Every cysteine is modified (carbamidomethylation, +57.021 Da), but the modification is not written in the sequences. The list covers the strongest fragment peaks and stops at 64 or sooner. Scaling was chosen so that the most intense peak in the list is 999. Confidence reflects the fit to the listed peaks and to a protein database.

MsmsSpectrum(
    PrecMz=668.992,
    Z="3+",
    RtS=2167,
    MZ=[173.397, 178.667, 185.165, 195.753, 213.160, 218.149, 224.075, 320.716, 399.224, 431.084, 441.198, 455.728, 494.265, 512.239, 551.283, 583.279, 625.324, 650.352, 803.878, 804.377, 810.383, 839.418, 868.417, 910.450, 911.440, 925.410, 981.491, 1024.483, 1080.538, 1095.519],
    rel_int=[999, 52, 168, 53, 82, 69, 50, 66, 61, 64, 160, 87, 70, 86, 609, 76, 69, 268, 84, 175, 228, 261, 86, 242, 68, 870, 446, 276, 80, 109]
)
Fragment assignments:
185.165,a2+
213.160,b2+
218.149,y2+
399.224,b4+
441.198,int PEVD
494.265,y4+
512.239,int PEVDA
551.283,y5+
625.324,b6+
650.352,y6+
803.878,y15++
810.383,y7+
839.418,b8+
910.450,b9+
925.410,y8+
981.491,b10+
1024.483,y9+
1095.519,y10+
Best hit: LVGEPEVDAAVDCVGFEAK, very strong
Mods: only the fixed ones
Elemental formula: C87H137N21O31S
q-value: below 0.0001
Protein match: Glutathione-independent formaldehyde dehydrogenase (fdhA, A0A0D8FW21)
Measured neutral mass: 2003.954 Da
Stretches of unproven order: L1-V2, G3-E4, P5-E6, V7-D8, F16-E17, A18-K19

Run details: The sample derives from Ferrimicrobium acidiphilum DSM 19497. Conditions of this sample: run type: fraction series; strain: DSM 19497; material: cells; fraction: basic reverse phase fraction 06. Protease used: trypsin. MS/MS on Orbitrap Fusion, fragmentation by HCD.